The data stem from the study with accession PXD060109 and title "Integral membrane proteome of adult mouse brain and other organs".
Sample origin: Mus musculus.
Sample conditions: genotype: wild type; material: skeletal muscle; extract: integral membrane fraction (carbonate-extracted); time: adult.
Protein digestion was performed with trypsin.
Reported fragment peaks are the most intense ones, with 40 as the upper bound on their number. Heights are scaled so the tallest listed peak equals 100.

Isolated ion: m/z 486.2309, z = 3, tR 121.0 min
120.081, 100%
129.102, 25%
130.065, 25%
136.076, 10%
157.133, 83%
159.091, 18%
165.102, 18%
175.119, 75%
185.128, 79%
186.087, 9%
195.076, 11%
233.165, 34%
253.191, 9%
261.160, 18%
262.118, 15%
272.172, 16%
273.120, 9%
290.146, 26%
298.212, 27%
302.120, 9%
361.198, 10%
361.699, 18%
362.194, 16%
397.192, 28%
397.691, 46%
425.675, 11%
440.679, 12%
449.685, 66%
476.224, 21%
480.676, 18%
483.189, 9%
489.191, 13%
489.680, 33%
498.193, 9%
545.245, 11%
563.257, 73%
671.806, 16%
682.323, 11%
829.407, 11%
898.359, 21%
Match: LALFNPDVSWDR with an aluminium ion in place of three protons (+23.958 Da) (unlocalised)
Assignment confidence: 90%
Observed mass: 1455.671 Da
Fragment assignments:
120.081,immonium F
157.133,a2
159.091,immonium W
175.119,y1
185.128,b2
233.165,int(LF-CO)
261.160,int(LF)
262.118,int(FN)
273.120,y2-NH3
290.146,y2
298.212,b3
440.679,y7-H2O++
449.685,y7++
476.224,y3
498.193,y8-NH3++
545.245,y4-H2O
563.257,y4
898.359,y7